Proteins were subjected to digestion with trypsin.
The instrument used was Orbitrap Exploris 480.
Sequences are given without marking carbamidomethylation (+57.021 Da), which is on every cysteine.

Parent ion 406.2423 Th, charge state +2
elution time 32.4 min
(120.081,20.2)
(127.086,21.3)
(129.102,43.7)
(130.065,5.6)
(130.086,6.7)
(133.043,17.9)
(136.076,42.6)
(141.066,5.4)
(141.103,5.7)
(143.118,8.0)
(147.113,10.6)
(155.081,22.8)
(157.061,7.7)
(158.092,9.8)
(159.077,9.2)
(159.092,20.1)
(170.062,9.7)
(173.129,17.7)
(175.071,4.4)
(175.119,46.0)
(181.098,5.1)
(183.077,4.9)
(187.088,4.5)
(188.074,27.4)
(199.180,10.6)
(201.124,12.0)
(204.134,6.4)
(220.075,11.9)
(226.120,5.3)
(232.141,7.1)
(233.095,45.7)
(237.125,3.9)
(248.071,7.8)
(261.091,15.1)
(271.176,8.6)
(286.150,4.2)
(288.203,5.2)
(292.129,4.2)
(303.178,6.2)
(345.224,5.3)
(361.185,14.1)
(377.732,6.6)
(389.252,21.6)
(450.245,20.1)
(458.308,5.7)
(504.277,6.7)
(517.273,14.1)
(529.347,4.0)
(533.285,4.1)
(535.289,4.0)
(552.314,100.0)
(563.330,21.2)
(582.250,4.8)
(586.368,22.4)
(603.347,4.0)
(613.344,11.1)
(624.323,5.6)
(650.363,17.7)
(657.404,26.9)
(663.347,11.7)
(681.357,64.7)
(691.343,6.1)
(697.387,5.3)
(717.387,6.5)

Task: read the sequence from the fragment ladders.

The precursor sits at m/z 406.2423 with charge 2+, so the neutral mass is 810.470 Da.

In the y series, reading runs from the C-terminus and begins at water plus a proton (19.018):
y1 175.119: +156.101 = R
y2 288.203: +113.084 = L/I
y3 345.224: +57.021 = G
y4 458.308: +113.084 = L/I
y5 529.347: +71.039 = A
y6 586.368: +57.021 = G
y7 657.404: +71.036 = A
Remainder from the last y ion to MH+: 154.07 = possibly G + P

In the b series, reading runs from the N-terminus and begins at a proton (1.007):
b2 155.081: +154.074 = possibly G + P
b3 226.120: +71.039 = A

What the steps support is <154.074>AGALGLR; they leave the rest open. I and L are not distinguished.

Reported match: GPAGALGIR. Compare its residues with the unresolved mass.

GP accounts for the 154.074 gap (calc. 154.074).
Its calculated mass is 810.471 Da, and the precursor gives 810.470.

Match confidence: near certain, 99%
Interpreted peaks:
127.086 → a2
155.081 → b2
158.092 → y1-17
175.119 → y1
226.120 → b3
271.176 → y2-17
288.203 → y2
345.224 → y3
377.732 → y8^2
458.308 → y4
529.347 → y5
586.368 → y6
657.404 → y7